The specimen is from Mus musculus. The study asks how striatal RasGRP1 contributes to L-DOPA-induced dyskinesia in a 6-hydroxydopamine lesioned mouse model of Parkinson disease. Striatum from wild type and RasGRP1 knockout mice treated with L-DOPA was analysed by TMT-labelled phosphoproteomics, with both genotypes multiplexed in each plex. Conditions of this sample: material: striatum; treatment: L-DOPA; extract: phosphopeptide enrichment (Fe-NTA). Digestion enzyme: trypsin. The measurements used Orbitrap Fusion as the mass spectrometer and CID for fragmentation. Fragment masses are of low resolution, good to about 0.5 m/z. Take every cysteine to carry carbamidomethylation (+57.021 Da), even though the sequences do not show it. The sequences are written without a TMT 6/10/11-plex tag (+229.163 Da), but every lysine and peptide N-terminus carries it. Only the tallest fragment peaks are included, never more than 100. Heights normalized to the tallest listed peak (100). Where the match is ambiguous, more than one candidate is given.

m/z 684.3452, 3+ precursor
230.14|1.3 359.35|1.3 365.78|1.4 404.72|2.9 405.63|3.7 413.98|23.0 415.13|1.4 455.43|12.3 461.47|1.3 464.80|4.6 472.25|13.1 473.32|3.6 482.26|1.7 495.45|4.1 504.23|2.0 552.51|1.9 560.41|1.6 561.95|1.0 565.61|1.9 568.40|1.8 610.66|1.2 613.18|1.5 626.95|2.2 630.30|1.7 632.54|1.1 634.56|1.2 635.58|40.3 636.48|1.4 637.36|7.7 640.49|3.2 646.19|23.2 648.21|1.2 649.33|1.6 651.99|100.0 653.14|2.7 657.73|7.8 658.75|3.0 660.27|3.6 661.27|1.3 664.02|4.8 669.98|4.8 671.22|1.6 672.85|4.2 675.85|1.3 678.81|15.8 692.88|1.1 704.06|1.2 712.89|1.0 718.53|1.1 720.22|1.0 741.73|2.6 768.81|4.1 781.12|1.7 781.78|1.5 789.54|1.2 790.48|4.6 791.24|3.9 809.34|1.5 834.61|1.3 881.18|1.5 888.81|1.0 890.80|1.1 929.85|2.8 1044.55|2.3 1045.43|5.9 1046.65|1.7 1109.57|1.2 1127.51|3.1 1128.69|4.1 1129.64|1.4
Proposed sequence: EMGTPLADT[Phospho]PTRPVTR (95%); alternatively EMGTPLADTPT[Phospho]RPVTR (5%)
The doubt is over which residue is modified.
Modified residues: phosphorylation on T9; Elemental formula: C81[13C]4H145N23[15N]O30PS; Backbone bonds with an ion: 3 of 15; Source protein: Dihydropyrimidinase-related protein 5 (Dpysl5, Q9EQF6); Location: 506-521; Species: Mus musculus; Measured neutral mass: 2050.014 Da; Order taken from the database: E1-D8, P10-R12, P13-R16
What each peak is, taking the likeliest candidate:
  472.25 y4
  413.98 y7(2+)
  1044.55 b8
  455.43 y8-98(2+)
  495.45 y8-18(2+)
  1127.51 b9-98
  741.73 b12-98(2+)
  651.99 prec-98(3+)
  678.81 prec-18(3+)
  473.32 y4 isotope